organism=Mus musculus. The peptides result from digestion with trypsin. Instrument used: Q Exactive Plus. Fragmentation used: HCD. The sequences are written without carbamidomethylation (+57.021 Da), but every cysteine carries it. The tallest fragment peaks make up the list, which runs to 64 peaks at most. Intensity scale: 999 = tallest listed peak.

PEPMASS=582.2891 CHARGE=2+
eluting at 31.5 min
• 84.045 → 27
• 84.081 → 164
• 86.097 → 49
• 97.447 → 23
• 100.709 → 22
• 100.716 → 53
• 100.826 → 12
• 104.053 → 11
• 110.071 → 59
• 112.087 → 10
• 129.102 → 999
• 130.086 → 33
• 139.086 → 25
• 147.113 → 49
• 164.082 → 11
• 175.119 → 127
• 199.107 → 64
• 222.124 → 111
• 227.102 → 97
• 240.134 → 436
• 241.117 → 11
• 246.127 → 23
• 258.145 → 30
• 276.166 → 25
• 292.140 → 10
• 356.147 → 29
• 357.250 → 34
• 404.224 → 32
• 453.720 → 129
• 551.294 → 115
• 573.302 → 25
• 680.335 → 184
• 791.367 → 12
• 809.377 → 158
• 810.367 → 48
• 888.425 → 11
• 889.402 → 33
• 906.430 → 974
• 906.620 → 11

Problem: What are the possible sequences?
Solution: EKPEEFQTR, probability 99%

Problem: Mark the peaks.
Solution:
906.430 → y7
240.134 → b2-H2O
680.335 → y5
84.081 → imm K-NH3
809.377 → y6
453.720 → y7++
175.119 → y1
551.294 → y4
227.102 → internal PE
199.107 → internal PE-CO
889.402 → y7-NH3
404.224 → y3
258.145 → b2
356.147 → internal PEE
84.045 → imm E-H2O
276.166 → y2
791.367 → y6-H2O
241.117 → b2-NH3
112.087 → imm R-NH3

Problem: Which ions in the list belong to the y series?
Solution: y1, y2, y3, y4, y5, y6 and y7.

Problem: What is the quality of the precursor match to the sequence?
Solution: Calculated m/z: 582.2882; error: +1.5 ppm.